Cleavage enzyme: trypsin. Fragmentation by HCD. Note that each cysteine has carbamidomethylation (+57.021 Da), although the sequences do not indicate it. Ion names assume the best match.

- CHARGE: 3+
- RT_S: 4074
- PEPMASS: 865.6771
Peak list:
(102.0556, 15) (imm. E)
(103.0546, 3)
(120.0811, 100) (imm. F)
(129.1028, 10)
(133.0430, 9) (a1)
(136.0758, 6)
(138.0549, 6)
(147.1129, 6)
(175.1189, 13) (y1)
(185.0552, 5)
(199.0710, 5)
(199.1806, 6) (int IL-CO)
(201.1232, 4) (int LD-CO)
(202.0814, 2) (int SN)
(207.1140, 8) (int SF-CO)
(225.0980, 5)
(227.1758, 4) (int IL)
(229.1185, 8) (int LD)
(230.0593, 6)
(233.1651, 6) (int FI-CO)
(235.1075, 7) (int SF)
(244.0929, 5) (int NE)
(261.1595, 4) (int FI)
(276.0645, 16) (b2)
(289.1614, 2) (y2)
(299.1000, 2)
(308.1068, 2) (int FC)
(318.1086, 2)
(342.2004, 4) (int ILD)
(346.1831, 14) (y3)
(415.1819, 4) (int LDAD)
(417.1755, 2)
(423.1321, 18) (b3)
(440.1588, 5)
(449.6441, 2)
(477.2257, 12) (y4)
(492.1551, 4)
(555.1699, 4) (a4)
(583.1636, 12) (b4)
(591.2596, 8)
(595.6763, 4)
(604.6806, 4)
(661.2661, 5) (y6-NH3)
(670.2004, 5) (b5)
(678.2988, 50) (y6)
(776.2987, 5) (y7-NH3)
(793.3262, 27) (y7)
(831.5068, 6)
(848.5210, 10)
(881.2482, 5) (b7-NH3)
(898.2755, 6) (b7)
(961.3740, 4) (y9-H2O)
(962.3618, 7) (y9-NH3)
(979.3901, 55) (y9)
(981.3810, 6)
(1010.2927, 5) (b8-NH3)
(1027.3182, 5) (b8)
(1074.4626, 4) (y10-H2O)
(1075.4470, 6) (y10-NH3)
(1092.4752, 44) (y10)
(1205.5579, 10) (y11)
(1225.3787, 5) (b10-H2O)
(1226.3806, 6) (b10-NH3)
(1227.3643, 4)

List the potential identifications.
  CDFCSNNEESFILDADSNMGNR	0.99